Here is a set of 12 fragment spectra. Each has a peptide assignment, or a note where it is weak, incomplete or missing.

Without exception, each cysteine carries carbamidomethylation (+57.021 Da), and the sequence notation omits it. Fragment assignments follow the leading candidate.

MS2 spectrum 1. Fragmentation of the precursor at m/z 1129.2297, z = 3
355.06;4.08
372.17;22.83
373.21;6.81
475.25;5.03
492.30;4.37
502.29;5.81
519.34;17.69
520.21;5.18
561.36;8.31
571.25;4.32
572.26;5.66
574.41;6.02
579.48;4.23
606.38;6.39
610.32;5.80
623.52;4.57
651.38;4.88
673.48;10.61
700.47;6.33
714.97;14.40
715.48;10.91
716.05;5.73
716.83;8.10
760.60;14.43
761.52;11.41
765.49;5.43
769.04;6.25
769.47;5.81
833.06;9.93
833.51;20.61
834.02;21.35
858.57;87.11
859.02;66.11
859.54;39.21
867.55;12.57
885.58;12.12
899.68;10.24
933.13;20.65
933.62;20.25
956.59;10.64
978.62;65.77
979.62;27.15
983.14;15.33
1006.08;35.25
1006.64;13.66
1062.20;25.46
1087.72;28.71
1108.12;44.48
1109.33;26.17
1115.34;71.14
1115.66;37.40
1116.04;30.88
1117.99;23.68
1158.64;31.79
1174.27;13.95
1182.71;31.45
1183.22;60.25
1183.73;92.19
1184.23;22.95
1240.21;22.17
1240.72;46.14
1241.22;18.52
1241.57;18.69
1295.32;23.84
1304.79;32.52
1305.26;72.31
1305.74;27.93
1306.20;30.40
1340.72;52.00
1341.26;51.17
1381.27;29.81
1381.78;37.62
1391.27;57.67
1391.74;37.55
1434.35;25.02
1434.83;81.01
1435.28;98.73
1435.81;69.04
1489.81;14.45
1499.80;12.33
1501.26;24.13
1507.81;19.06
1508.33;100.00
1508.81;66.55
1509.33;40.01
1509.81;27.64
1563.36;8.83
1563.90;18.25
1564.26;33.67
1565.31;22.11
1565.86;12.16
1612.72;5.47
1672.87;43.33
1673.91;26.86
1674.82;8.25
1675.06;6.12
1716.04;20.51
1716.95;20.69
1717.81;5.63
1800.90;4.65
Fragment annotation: y(12)++ at 714.97, y(14)++ +HV at 833.06, y(16)++ +TV at 933.13, y(21)++ at 1182.71, y(22)++ +D at 1240.21, y(23)++ +E at 1304.79, y(26)++ +STA at 1434.35, y(26)+++ at 956.59, y(27)++ +F at 1507.81, y(28)++ +I at 1564.26, b(3) +[Carbamyl]-SQI at 372.17, b(4) +F at 519.34, b(5) +S at 606.38, b(28)++ at 1563.36, b(3)-NH3 at 355.06, b(4)-NH3 at 502.29, b(3) 13C at 373.21, b(4) 13C at 520.21
Top hit: [Carbamyl]-SQIFSTAEDNQSAVTVHVLQGERELARDNK
Confidence: 40%
Next best: none of these [60%]

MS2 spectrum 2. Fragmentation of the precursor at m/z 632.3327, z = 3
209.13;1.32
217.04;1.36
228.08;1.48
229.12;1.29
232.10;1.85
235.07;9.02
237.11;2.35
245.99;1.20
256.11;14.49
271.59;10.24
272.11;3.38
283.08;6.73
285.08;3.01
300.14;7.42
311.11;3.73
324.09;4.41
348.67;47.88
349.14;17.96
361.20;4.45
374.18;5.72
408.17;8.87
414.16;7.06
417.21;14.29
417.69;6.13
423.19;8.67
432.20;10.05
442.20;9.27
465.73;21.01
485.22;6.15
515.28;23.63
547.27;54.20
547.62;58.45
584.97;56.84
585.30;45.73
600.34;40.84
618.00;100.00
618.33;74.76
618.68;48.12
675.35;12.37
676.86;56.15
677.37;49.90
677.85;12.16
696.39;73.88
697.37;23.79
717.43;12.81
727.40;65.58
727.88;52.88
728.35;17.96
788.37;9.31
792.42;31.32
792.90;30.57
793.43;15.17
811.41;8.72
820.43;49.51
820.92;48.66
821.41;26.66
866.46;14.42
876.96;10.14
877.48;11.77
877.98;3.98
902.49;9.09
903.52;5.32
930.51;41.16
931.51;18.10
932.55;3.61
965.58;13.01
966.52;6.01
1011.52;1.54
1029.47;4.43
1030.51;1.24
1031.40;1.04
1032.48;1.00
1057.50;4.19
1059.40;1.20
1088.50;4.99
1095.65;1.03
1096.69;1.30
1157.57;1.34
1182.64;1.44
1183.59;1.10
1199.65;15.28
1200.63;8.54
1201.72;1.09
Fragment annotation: y(4) at 374.18, y(6)++ +PA at 271.59, y(8) +PG at 696.39, y(8)++ at 348.67, y(9)++ +H at 417.21, y(10) +P at 930.51, y(10)++ at 465.73, y(10)+++ at 311.11, y(11) +V at 1029.47, y(13)++ +WH at 676.86, y(14)++ +T at 727.40, y(15)++ +W at 820.43, y(15)+++ at 547.62, y(16)++ +L at 876.96, y(16)+++ at 584.97, b(2) +[Carbamyl]-VL at 256.11, b(3) +W at 442.20, b(6) +TWH at 866.46, b(7) +V at 965.58, b(9) +PH at 1199.65, b(9)++ at 600.34, y(15)-H2O++ at 811.41, a(3) at 414.16, y(11)++ or a(4) at 515.28, y(8) 13C at 697.37, y(10) 13C at 931.51, b(7) 13C at 966.52, y(11) 13C at 1030.51, b(9) 13C at 1200.63
Top hit: [Carbamyl]-VLWTWHVPHPGPAGAAR
Confidence: 80%
Next best: none of these [20%]

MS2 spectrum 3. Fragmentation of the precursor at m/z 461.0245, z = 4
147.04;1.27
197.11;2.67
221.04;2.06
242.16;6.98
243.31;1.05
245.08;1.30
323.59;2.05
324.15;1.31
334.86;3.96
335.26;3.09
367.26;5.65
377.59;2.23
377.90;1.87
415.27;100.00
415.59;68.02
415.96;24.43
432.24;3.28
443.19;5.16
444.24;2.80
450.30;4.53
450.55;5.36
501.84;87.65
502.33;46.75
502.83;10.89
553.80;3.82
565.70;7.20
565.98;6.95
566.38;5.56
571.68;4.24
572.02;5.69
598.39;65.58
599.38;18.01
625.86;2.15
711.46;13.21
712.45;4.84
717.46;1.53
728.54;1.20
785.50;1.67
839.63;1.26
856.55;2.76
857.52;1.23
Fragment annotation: y(6)++ at 367.26, y(9)++ +PGD at 501.84, y(11)+++ +LK at 415.27, b(4)++ at 242.16, b(5) +D at 598.39, b(6) +L at 711.46, b(5) 13C at 599.38, b(6) 13C at 712.45
Top hit: [Carbamyl]-VRALDLKPGDRVLFAK
Confidence: 35%
Next best: none of these [65%]

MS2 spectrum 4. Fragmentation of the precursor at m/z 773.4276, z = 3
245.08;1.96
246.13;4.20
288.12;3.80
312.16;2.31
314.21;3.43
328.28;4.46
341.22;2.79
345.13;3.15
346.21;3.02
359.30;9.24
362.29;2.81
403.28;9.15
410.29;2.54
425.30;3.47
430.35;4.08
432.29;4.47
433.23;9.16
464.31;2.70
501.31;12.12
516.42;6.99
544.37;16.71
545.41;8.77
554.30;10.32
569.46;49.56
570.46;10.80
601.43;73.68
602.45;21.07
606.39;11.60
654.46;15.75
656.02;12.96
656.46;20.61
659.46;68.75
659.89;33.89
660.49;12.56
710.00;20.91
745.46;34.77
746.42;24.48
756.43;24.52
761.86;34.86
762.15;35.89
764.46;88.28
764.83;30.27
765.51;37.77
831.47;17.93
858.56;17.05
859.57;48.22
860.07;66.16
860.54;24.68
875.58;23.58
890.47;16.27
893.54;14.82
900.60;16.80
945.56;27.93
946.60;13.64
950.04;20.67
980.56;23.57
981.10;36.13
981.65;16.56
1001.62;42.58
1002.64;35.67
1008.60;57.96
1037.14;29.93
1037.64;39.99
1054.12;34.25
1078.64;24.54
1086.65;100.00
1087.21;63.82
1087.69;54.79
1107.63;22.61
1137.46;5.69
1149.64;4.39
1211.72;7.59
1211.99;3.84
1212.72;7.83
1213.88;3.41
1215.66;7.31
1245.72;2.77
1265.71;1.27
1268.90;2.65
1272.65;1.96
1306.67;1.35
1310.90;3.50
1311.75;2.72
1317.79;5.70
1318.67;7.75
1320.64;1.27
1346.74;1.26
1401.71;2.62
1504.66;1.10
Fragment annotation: y(2) +VK at 246.13, y(3) +I at 359.30, y(4) +A at 430.35, y(5) +N at 544.37, y(6) +G at 601.43, y(7) +Y at 764.46, y(8) +Q[Deamidated] at 893.54, y(9) +D at 1008.60, y(10) +V at 1107.63, y(10)++ at 554.30, y(12) +PI at 1317.79, y(12)++ at 659.46, y(13)++ +T at 710.00, b(5) at 569.46, b(8) +PSF at 900.60, b(9) +T at 1001.62, b(9)++ at 501.31, b(11) +PI at 1211.72, b(11)++ at 606.39, b(12) +V at 1310.90, b(12)++ at 656.02, b(15)++ +DQ[Deamidated]Y at 859.57, b(19)++ at 1037.14, b(20)++ +V at 1086.65, y(16)++ or y(8)-H2O at 875.58, b(18)++ or y(18)-H2O++ at 980.56, b(5) 13C at 570.46, y(6) 13C at 602.45, b(12) 13C at 1311.75
Top hit: KLVDLPSFTPIVDQ[Deamidated]YGNAIVK
Confidence: 98%
Chemical formula: C108H172N24O32
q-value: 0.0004
Protein's organism: Acidithiobacillus caldus

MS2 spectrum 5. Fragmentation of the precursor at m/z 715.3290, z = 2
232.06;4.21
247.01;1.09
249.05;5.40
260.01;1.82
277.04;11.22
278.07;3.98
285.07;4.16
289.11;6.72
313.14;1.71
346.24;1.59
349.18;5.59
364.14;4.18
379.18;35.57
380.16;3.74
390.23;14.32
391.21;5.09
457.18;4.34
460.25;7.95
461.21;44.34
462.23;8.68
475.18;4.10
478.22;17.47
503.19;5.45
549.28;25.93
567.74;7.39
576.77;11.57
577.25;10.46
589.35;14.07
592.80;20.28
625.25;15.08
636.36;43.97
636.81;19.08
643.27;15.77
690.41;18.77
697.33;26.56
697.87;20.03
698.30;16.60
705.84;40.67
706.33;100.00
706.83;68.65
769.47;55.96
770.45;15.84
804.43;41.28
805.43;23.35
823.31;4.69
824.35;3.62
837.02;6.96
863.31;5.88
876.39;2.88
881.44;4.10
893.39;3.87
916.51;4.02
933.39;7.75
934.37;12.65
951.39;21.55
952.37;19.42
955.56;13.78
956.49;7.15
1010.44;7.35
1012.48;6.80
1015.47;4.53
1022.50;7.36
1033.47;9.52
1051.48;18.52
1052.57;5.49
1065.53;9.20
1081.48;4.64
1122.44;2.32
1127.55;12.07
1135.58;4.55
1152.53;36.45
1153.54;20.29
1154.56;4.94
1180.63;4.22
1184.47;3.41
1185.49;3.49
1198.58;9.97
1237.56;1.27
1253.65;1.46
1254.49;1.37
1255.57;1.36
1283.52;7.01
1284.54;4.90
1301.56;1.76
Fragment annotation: y(2) +GR at 232.06, y(3) +F at 379.18, y(4) +V at 478.22, y(5) +A at 549.28, y(7) +GY at 769.47, y(8) +W at 955.56, y(9) +G at 1012.48, y(10) +N[Deamidated] at 1127.55, y(11) +G at 1184.47, y(11)++ at 592.80, y(12)++ +S at 636.36, b(6) at 475.18, b(9) +WGY at 881.44, b(10) +A at 952.37, b(11) +V at 1051.48, b(12) +F at 1198.58, b(13) +G at 1255.57, y(4)-H2O at 460.25, y(4)-NH3 at 461.21, y(12)-H2O at 1253.65, b(4)-H2O at 285.07, b(6)-H2O at 457.18, b(7)-H2O at 643.27, b(9)-H2O at 863.31, b(10)-H2O at 934.37, b(11)-H2O at 1033.47, b(12)-H2O at 1180.63, b(13)-H2O at 1237.56, a(5) at 390.23, precursor-H2O++ at 706.33, y(3) 13C at 380.16, y(4)-NH3 13C at 462.23, y(7) 13C at 770.45, y(8) 13C at 956.49, b(11) 13C at 1052.57
Top hit: SASGN[Deamidated]GWGYAVFGR
Confidence: 99%
Chemical formula: C64H88N18O20
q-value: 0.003

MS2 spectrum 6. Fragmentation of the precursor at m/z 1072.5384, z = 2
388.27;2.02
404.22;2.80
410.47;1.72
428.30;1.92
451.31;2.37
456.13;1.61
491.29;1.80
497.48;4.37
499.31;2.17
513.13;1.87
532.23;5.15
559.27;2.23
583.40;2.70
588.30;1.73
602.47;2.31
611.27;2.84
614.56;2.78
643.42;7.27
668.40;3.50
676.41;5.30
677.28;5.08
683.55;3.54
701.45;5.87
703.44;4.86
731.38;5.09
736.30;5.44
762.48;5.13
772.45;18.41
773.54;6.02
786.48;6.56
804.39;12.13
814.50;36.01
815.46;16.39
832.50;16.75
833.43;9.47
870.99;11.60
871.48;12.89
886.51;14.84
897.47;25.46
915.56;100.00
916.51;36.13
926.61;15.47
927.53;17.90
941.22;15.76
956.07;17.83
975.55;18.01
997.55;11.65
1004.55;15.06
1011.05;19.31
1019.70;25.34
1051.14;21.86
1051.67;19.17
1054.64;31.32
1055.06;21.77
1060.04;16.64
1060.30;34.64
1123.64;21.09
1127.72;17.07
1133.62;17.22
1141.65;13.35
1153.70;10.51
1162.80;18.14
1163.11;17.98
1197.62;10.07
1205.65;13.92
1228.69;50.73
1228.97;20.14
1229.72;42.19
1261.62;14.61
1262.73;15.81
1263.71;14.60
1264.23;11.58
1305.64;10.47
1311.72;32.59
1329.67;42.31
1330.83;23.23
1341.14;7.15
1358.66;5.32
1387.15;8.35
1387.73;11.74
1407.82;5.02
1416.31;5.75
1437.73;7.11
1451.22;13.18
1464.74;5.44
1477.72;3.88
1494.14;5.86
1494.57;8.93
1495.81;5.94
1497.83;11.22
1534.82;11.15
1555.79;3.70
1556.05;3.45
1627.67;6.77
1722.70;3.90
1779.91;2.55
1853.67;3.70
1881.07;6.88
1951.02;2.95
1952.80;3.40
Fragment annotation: y(8) at 832.50, y(12) at 1228.69, y(13) +T at 1329.67, y(15) +LL at 1555.79, b(5) at 588.30, b(6) +L at 701.45, b(7) +L at 814.50, b(8) +T at 915.56, b(10) +PD at 1127.72, b(12) +AL at 1311.72, b(13) +W at 1497.83, b(19)++ at 1019.70, y(6)-H2O at 499.31, y(9)-H2O at 927.53, b(8)-H2O at 897.47, a(7) at 786.48, b(7) 13C at 815.46, y(8) 13C at 833.43, b(8) 13C at 916.51, y(13) 13C at 1330.83
Top hit: DSDNRLLTPDALWELLGGAS picked at isotope +1
Confidence: 99%
Chemical formula: C93H147N25O33
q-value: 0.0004
Protein's organism: Acidithiobacillus caldus

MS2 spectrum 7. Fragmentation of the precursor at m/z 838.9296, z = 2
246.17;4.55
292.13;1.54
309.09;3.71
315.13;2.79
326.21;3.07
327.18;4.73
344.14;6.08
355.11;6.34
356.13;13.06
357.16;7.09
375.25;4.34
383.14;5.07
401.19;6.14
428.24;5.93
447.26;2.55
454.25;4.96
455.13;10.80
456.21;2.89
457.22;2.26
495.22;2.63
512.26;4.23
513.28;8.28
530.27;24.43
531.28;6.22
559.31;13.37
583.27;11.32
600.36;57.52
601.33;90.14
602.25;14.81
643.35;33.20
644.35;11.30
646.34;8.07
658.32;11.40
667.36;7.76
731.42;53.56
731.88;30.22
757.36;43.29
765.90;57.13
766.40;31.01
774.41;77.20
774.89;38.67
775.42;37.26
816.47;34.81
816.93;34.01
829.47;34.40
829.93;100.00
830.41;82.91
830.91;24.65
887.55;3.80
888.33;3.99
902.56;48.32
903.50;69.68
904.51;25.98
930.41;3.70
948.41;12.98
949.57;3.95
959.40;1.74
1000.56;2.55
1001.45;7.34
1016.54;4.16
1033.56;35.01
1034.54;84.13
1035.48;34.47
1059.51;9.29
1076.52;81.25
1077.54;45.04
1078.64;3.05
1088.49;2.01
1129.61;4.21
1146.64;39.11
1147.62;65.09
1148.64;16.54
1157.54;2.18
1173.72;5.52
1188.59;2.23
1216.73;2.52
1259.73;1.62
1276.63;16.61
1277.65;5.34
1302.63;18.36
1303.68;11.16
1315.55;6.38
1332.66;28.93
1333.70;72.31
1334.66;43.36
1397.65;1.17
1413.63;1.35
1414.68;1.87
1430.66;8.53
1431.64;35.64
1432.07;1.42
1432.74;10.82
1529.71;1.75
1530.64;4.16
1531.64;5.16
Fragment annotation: y(2) +VK at 246.17, y(3) +E at 375.25, y(5) +PQ[Deamidated] at 601.33, y(7) +SK at 816.47, y(8) +S at 903.50, y(9) +M at 1034.54, y(10) +L at 1147.62, y(11) +E at 1276.63, y(12) +G at 1333.70, y(12)++ at 667.36, y(13)++ +K at 731.42, b(3) +TNK at 344.14, b(4) +G at 401.19, b(5) +E at 530.27, b(6) +L at 643.35, b(7) +M at 774.41, b(9) +SS at 948.41, b(10) +K at 1076.52, b(11) +P at 1173.72, b(12) +Q[Deamidated] at 1302.63, b(13) +E at 1431.64, b(14) +V at 1530.64, b(14)++ at 765.90, y(5)-H2O at 583.27, y(9)-H2O at 1016.54, y(10)-H2O at 1129.61, y(11)-NH3 at 1259.73, y(12)-H2O++ at 658.32, b(3)-H2O at 326.21, b(3)-NH3 at 327.18, b(4)-H2O at 383.14, b(5)-H2O at 512.26, b(5)-NH3 at 513.28, b(9)-H2O at 930.41, b(10)-NH3 at 1059.51, b(13)-H2O at 1413.63, b(13)-NH3 at 1414.68, precursor-H2O++ at 829.93, b(5) 13C at 531.28, y(5) 13C at 602.25, b(6) 13C at 644.35, y(8) 13C at 904.51, b(9) 13C at 949.57, y(9) 13C at 1035.48, b(10) 13C at 1077.54, y(10) 13C at 1148.64, y(11) 13C at 1277.65, b(12) 13C at 1303.68, y(12) 13C at 1334.66
Top hit: TNKGELMSSKPQ[Deamidated]EVK
Confidence: 95%
Chemical formula: C70H121N19O26S
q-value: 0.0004

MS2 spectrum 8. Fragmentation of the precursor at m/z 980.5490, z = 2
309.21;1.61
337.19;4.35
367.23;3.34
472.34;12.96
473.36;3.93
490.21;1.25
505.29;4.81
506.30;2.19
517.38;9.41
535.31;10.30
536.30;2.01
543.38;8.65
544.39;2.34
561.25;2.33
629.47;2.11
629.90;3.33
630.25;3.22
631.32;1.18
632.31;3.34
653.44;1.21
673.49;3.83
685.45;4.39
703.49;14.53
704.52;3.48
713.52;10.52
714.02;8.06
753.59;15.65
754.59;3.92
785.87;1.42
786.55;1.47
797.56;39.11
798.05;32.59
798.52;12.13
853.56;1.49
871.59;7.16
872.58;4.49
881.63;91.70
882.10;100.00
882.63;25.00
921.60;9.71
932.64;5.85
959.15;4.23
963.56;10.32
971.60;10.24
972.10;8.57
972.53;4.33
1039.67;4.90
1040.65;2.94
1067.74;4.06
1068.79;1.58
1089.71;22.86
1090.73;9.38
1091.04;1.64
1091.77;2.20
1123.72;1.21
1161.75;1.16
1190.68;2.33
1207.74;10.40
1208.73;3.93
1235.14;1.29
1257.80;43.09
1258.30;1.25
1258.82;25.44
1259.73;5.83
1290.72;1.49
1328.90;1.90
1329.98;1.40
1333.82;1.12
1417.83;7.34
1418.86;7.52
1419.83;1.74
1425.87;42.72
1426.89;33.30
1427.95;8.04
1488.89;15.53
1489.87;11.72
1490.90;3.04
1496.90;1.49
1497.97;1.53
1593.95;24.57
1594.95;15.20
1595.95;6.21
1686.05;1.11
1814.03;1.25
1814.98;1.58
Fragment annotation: y(4) at 472.34, y(5) +A at 543.38, y(7) +PI at 753.59, y(9) +PA at 921.60, y(11) +PA at 1089.71, y(13) +PA at 1257.80, y(13)++ at 629.47, y(15) +PA at 1425.87, y(15)++ at 713.52, y(17) +PA at 1593.95, y(17)++ at 797.56, y(19)++ +PA at 881.63, b(4) at 367.23, b(6) +PA at 535.31, b(7) +P at 632.31, b(8) +A at 703.49, b(10) +PA at 871.59, b(12) +PA at 1039.67, b(14) +PA at 1207.74, b(16) +PI at 1417.83, b(17) +A at 1488.89, b(20) +PVE at 1814.03, b(6)-H2O at 517.38, b(8)-H2O at 685.45, b(10)-H2O at 853.56, b(14)-NH3 at 1190.68, precursor-H2O++ at 971.60, y(4) 13C at 473.36, b(6) 13C at 536.30, y(5) 13C at 544.39, b(8) 13C at 704.52, y(7) 13C at 754.59, b(10) 13C at 872.58, b(12) 13C at 1040.65, y(11) 13C at 1090.73, b(14) 13C at 1208.73, b(16) 13C at 1418.86, y(15) 13C at 1426.89, b(17) 13C at 1489.87, y(17) 13C at 1594.95, b(20) 13C at 1814.98
Top hit: PTPAPAPAPAPAPAPIAPVEK
Confidence: 99%
Chemical formula: C92H146N22O25
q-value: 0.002

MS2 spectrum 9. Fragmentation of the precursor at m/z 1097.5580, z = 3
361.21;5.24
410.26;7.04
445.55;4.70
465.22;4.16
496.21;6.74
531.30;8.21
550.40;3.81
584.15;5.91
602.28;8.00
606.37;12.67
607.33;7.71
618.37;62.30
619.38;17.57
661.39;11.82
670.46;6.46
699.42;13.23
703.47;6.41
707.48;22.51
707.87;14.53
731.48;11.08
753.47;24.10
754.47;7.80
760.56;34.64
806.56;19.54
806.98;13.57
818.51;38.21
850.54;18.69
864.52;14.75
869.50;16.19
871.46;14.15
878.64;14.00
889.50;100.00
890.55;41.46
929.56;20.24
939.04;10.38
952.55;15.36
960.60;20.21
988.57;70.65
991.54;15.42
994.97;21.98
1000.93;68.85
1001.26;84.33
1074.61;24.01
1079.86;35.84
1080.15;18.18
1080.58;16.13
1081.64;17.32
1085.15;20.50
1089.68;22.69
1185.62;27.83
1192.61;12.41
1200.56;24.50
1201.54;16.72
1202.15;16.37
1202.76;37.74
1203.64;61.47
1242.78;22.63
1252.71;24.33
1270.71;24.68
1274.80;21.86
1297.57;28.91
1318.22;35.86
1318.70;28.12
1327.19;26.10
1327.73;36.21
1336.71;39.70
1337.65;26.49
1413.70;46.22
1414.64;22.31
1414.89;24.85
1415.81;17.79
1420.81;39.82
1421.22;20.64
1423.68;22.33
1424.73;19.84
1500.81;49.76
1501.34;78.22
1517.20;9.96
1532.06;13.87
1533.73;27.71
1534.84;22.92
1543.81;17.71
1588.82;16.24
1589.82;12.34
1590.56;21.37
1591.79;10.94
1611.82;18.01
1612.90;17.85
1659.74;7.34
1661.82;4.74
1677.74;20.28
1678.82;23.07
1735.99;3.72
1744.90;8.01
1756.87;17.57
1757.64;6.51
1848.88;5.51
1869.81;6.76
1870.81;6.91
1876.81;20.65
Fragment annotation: y(3) +DAR at 361.21, y(5) +VA at 531.30, y(6) +S at 618.37, y(7) +I at 731.48, y(8) +S at 818.51, y(9) +A at 889.50, y(9)++ at 445.55, y(10) +V at 988.57, y(12) +SQ at 1203.64, y(14) +PL at 1413.70, y(14)++ at 707.48, y(16) +PT at 1611.82, y(16)++ at 806.56, y(18)++ +GS at 878.64, b(9) at 864.52, b(14) at 1533.73, b(16) +GS at 1677.74, b(23)++ at 1200.56, y(9)-H2O at 871.46, y(12)-H2O at 1185.62, y(18)-H2O++ at 869.50, b(11)-H2O at 1074.61, b(16)-H2O at 1659.74, b(17)-H2O at 1756.87, b(18)-H2O++ at 929.56, b(25)-H2O++ at 1270.71, b(26)-H2O++ at 1327.19, y(6) 13C at 619.38, y(9) 13C at 890.55, y(14) 13C at 1414.64, b(14) 13C at 1534.84, y(16) 13C at 1612.90, b(16) 13C at 1678.82
Top hit: ASAGLLDHVEVDYYGSPTPLSQVASISVADAR picked at isotope +2
Confidence: 90%
Chemical formula: C144H226N38O50
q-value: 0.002
Protein's organism: Acidithiobacillus caldus

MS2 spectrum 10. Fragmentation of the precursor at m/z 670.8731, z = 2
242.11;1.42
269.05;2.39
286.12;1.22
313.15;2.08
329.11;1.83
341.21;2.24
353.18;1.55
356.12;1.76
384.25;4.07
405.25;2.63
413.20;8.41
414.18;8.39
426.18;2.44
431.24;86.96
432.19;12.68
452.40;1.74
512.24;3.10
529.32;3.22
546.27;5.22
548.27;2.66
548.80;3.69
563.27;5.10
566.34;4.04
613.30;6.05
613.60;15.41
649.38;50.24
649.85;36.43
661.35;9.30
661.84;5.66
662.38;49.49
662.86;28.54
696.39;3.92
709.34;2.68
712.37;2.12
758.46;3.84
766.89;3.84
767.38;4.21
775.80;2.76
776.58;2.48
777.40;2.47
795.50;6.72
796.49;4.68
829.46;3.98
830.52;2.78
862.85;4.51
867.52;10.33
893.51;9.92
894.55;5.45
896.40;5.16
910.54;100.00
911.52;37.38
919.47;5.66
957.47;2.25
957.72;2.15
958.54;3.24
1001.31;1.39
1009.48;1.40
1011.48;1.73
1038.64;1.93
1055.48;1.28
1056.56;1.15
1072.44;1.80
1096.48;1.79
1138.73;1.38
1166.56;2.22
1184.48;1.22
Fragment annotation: y(4) at 431.24, y(5) +D at 546.27, y(7) +LV at 758.46, y(8) +A at 829.46, y(9) +Q at 957.47, b(3) +[Carbamyl]-ALR at 384.25, b(4) +Q at 512.24, b(6) +AL at 696.39, b(7) +V at 795.50, b(8) +D at 910.54, b(9) +Q at 1038.64, b(11) +GA at 1166.56, y(4)-H2O at 413.20, y(5)-NH3 at 529.32, b(5)-NH3 at 566.34, b(8)-NH3 at 893.51, precursor-H2O++ at 661.84, precursor-NH3++ at 662.86, y(4) 13C at 432.19, b(8)-NH3 13C at 894.55, b(8) 13C at 911.52
Top hit: [Carbamyl]-ALRQALVDQGAR
Confidence: 80%
Next best: none of these [20%]

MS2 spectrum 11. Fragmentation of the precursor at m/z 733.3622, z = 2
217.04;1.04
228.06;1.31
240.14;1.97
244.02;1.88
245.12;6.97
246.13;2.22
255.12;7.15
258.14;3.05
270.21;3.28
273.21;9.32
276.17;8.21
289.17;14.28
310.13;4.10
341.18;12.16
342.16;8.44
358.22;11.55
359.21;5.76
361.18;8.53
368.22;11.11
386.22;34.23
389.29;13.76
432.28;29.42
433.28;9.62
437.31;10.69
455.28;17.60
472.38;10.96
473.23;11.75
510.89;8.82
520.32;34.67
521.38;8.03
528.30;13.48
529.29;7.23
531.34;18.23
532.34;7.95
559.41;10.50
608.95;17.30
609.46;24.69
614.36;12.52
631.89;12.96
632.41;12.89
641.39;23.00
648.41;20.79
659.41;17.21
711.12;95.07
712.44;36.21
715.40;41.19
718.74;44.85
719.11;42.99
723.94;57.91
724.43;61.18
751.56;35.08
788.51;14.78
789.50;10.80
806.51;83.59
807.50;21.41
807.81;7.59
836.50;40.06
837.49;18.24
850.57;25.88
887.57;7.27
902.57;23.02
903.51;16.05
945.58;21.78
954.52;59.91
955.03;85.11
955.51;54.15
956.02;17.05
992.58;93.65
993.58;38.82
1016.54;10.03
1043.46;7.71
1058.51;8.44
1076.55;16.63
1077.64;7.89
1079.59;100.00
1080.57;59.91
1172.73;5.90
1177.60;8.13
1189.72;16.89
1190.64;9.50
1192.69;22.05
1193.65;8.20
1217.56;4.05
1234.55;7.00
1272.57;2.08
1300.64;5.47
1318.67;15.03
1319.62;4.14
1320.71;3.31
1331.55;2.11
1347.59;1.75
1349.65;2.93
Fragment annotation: y(2) +EK at 276.17, y(3) +L at 389.29, y(4) +M at 520.32, y(5) +Q at 648.41, y(7) +AS at 806.51, y(8) +W at 992.58, y(9) +S at 1079.59, y(10) +L at 1192.69, y(11)++ +A at 632.41, b(4) at 273.21, b(5) +L at 386.22, b(6) +S at 473.23, b(7) +W at 659.41, b(10) +ASQ at 945.58, b(11) +M at 1076.55, b(12) +L at 1189.72, b(13) +E at 1318.67, y(2)-H2O at 258.14, y(7)-H2O at 788.51, b(4)-H2O at 255.12, b(5)-H2O at 368.22, b(6)-H2O at 455.28, b(7)-H2O at 641.39, b(8)-H2O at 712.44, b(11)-H2O at 1058.51, b(12)-NH3 at 1172.73, b(13)-H2O at 1300.64, a(4) at 245.12, a(5) at 358.22, precursor-H2O++ at 723.94, y(4) 13C at 521.38, y(7) 13C at 807.50, y(8) 13C at 993.58, b(11) 13C at 1077.64, y(9) 13C at 1080.57, b(12) 13C at 1190.64, y(10) 13C at 1193.65, b(13) 13C at 1319.62
Top hit: SGGALSWASQMLEK picked at isotope +1
Confidence: 98%
Chemical formula: C63H101N17O21S
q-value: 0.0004
Protein's organism: Acidithiobacillus caldus

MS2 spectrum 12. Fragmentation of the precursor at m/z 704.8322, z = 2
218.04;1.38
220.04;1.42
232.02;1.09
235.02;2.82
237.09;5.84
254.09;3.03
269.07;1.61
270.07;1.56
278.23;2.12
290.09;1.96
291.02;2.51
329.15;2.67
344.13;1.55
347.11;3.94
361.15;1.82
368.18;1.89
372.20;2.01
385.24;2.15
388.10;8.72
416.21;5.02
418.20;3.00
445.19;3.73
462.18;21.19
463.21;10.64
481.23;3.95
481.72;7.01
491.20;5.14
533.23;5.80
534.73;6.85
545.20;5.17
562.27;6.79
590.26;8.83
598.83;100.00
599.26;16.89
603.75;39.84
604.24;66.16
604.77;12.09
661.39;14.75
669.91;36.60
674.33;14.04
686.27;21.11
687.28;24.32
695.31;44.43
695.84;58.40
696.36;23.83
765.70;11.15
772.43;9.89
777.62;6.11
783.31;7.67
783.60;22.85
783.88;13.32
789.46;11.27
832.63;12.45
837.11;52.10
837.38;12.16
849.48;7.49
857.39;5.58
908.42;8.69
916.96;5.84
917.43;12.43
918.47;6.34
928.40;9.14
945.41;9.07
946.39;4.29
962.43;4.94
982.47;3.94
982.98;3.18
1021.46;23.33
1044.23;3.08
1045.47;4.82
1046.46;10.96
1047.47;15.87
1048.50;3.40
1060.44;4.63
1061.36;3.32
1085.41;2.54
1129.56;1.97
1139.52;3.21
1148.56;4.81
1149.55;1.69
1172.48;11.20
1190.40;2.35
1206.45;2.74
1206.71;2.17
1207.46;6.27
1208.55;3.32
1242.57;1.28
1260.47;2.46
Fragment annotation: y(2) +AK at 218.04, y(3) +E at 347.11, y(4) +D at 462.18, y(6) +LV at 674.33, y(7) +D at 789.46, y(8) +Q at 917.43, y(9) +E at 1046.46, y(10) +C at 1206.45, y(10)++ at 604.24, b(3) +SLC at 361.15, b(8) at 945.41, b(9) +D at 1060.44, b(11) +EA at 1260.47, y(4)-NH3 at 445.19, y(7)-NH3 at 772.43, b(8)-NH3 at 928.40, b(10)-NH3 at 1172.48, b(11)-H2O at 1242.57, a(5) at 590.26, y(8) 13C at 918.47, b(8) 13C at 946.39, b(9) 13C at 1061.36
Top hit: SLCEQDLVDEAK picked at isotope +2
Confidence: 99%
Chemical formula: C57H95N15O24S
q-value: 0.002
Protein's organism: Acidithiobacillus caldus

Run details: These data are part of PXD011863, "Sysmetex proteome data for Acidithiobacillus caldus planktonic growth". Organism: Acidithiobacillus caldus. Peptides were generated by digestion with trypsin. Acquired on LTQ Orbitrap Elite. MS2 resolution: low (0.5 m/z tolerance).